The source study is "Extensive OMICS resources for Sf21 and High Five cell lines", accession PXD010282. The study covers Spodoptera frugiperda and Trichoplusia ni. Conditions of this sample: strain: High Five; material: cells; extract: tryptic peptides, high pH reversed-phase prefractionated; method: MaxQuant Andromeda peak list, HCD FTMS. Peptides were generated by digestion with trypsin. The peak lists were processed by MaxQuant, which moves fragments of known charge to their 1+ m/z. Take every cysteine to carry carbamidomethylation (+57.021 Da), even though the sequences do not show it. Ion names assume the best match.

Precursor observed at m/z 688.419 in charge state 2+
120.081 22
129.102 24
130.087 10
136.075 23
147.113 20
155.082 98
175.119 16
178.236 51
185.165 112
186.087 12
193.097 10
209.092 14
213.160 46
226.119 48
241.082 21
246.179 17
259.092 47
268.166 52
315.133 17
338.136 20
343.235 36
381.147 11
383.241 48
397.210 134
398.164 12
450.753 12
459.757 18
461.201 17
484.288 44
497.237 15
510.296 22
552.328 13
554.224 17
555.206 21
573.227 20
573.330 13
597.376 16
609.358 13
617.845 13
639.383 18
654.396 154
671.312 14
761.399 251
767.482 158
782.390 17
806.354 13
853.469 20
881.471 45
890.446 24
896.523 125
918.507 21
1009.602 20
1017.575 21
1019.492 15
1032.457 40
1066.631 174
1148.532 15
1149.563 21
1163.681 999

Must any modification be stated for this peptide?
Negative.

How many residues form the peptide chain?
Length: 13 residues.

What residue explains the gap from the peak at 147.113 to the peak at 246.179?
The spacing of 99.066 matches valine (V), whose residue mass is 99.068.

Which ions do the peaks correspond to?
147.113: y1, 246.179: y2, 383.241: y3, 484.288: y4, 597.376: y5, 654.396: y6, 767.482: y7, 896.523: y8, 1009.602: y9, 1066.631: y10, 1163.681: y11, 213.160: b2, 609.358: b6, 129.102: y1-H2O, 130.087: y1-NH3, 573.330: y11-H2O²⁺, 185.165: a2, 155.082: PG internal, 268.166: LPG internal, 397.210: PGLE internal, 510.296: PGLEI internal

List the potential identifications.
VLPGLEIGLTHVK
Probability correct: 0.99
Next best: nothing close

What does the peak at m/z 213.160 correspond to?
The signal at m/z 213.160 is annotated b2: the first 2 residues (VL), charge 1+.

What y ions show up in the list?
y1, y2, y3, y4, y5, y6, y7, y8, y9, y10 and y11.

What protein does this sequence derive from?
peptidylprolyl isomerase (LOC113509019, A0A7E5X637, Trichoplusia ni), residues 158 to 170.

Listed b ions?
b2 and b6.